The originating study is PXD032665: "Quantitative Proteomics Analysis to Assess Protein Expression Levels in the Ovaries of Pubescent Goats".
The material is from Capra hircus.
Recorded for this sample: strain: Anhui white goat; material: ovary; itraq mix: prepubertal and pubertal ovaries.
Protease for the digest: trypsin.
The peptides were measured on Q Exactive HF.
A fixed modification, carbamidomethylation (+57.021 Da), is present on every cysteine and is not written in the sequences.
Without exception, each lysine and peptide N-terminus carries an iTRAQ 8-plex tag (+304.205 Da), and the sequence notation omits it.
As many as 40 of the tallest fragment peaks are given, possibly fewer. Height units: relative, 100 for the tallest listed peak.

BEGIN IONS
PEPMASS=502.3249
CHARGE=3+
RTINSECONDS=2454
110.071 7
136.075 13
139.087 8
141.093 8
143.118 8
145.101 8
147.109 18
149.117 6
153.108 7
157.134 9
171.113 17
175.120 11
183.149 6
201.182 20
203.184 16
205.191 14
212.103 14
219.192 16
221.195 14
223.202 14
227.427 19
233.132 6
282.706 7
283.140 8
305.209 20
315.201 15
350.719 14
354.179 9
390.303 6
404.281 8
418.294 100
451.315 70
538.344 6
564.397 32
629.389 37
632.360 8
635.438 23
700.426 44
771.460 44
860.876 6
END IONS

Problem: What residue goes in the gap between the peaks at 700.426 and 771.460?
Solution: The distance between the peaks is 71.034, which fits the residue mass of alanine (A), 71.037.

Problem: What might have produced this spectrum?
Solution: LPGGAAVALK - 0.99

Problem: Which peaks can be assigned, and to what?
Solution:
418.294,b1
451.315,y1
771.460,b6
700.426,b5
629.389,b4
564.397,y2
635.438,y3
305.209,tag ion
171.113,AV internal
212.103,PGG internal
283.140,PGGA internal
143.118,AV-CO internal
282.706,y2(2+)
390.303,a1

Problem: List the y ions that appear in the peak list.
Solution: y1, y2 and y3.

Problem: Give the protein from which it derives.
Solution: Extracellular tyrosine-protein kinase PKDCC (PKDCC, A0A452E7H5), residues 157 to 166.

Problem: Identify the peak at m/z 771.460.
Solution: The signal at m/z 771.460 corresponds to b6, namely the first 6 residues (LPGGAA), charge 1+.